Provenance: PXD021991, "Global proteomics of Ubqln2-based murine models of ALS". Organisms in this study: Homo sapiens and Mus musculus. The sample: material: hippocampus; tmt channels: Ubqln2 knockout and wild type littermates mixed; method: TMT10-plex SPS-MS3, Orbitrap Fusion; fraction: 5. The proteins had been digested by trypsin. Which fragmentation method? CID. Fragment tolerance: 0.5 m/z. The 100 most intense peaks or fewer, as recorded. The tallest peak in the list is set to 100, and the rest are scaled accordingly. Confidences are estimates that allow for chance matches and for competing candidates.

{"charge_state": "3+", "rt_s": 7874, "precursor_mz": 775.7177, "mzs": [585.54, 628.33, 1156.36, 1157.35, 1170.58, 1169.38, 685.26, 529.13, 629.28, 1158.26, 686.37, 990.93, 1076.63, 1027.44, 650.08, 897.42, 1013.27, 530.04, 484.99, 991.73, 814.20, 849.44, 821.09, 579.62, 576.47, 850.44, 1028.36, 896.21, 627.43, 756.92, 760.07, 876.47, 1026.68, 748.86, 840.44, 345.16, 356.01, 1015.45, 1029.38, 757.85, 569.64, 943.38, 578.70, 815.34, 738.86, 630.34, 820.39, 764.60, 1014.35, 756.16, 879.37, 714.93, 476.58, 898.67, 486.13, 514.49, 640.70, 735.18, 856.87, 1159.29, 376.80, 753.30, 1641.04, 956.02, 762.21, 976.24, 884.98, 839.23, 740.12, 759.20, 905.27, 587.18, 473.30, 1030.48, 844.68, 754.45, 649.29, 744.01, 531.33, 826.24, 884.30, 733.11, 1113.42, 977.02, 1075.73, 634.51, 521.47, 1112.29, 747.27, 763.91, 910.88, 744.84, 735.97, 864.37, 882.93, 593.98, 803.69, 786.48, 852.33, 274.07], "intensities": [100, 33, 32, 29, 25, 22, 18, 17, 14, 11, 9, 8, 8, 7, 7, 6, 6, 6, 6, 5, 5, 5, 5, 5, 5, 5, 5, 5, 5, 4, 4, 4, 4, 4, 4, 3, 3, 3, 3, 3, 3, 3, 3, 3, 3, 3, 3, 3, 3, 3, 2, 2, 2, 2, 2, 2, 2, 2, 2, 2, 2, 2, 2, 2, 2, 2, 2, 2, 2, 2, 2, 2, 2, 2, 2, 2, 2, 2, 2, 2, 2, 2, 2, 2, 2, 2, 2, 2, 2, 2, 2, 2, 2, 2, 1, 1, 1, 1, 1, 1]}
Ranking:
* [TMT6plex]-WIVPGGGMEPEEEPDGAAVR | confident
Formula: C99[13C]4H158N25[15N]O33S
Explained intensity: 57%
Bond coverage: 10 of 19
Protein: Diphosphoinositol polyphosphate phosphohydrolase 3-alpha (Nudt10, P0C027)
Protein positions: 45-64
Protein's organism: Mus musculus
Order taken from the database: W1-I2, P4-G6, G7-M8, P14-A17, A18-R20
Peaks accounted for: 345.16 (y3); 529.13 (b2); 530.04 (b2 M+1); 585.54 (y11^2); 627.43 (b10^2); 628.33 (b3); 629.28 (b3 M+1); 685.26 (y7); 686.37 (y7 M+1); 814.20 (y8); 815.34 (y8 M+1); 839.23 (b6); 849.44 (y17^2); 943.38 (y9); 990.93 (b17^2); 1027.44 (b8); 1028.36 (b8 M+1); 1156.36 (b9); 1157.35 (b9 M+1); 1169.38 (y11)